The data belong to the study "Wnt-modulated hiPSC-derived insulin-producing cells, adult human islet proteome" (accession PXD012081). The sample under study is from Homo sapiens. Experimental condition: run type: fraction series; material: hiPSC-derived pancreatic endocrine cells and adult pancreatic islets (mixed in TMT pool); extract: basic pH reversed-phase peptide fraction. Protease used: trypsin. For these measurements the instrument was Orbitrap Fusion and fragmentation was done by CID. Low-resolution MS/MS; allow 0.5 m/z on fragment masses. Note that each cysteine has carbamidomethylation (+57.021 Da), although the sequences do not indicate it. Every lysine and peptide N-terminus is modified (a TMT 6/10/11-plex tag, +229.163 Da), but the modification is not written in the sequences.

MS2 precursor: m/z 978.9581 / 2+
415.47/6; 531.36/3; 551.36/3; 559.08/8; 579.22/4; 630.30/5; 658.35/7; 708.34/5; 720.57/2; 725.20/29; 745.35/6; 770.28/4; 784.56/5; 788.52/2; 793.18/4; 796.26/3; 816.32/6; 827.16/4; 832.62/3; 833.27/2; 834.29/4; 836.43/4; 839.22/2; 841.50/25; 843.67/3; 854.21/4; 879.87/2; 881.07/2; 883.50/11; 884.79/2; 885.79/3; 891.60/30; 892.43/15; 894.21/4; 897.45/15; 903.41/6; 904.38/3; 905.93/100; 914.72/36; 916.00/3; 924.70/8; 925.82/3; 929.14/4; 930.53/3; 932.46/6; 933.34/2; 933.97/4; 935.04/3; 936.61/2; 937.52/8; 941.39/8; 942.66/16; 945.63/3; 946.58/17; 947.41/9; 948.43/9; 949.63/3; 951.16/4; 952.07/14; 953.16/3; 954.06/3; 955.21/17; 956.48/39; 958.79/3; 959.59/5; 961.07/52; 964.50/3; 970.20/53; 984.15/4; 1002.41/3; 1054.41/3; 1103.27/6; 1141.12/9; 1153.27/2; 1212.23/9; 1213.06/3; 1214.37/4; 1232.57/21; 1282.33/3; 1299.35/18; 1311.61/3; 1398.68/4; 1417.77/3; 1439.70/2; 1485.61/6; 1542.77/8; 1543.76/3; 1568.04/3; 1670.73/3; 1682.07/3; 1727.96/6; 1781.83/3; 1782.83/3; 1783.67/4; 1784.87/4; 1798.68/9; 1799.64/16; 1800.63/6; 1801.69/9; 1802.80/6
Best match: none found
Precursor neutral mass: 1955.902 Da